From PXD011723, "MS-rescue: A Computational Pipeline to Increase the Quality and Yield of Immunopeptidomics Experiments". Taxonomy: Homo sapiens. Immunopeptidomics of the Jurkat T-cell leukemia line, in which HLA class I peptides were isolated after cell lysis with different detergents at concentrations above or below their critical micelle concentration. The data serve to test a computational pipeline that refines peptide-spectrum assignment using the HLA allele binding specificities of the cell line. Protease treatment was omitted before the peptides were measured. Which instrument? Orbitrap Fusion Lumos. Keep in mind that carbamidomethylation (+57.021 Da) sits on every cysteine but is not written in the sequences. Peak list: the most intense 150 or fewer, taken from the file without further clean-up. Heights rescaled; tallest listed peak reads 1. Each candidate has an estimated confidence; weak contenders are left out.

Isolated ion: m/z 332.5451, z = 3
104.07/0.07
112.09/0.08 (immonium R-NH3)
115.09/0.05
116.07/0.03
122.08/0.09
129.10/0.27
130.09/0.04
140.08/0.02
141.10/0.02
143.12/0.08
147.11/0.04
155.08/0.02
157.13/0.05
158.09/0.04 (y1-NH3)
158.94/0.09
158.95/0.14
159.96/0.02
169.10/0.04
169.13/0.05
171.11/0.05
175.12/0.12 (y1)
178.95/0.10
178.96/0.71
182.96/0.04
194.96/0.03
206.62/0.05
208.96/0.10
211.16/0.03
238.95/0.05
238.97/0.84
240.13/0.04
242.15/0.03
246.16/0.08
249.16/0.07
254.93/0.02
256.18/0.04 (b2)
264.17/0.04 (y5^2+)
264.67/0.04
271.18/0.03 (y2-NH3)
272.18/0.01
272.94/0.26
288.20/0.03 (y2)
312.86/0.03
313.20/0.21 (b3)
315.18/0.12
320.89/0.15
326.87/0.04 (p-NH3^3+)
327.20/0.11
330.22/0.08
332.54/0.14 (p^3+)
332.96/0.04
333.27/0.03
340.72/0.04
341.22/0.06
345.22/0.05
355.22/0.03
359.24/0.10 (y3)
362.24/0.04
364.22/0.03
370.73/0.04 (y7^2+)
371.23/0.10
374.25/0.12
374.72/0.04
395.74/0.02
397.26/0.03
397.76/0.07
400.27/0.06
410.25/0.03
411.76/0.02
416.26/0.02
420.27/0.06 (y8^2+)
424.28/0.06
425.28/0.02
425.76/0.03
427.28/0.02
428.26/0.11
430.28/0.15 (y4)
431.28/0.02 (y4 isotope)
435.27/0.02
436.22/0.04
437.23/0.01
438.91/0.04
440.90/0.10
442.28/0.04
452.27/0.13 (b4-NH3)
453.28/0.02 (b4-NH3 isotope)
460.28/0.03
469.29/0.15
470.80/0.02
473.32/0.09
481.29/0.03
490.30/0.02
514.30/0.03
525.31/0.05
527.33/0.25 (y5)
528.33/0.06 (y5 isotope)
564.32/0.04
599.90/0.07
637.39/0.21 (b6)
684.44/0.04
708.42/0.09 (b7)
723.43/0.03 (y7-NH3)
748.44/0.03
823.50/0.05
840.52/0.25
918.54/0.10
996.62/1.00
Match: RVGRPAALR (0.99)
Modified residues: none | Formula: C42H78N18O10 | Precursor error: -1.4 ppm | Explained intensity: 21% | Backbone bonds with an ion: 8 of 8 | Species: Homo sapiens | Residues whose order the peaks leave open: none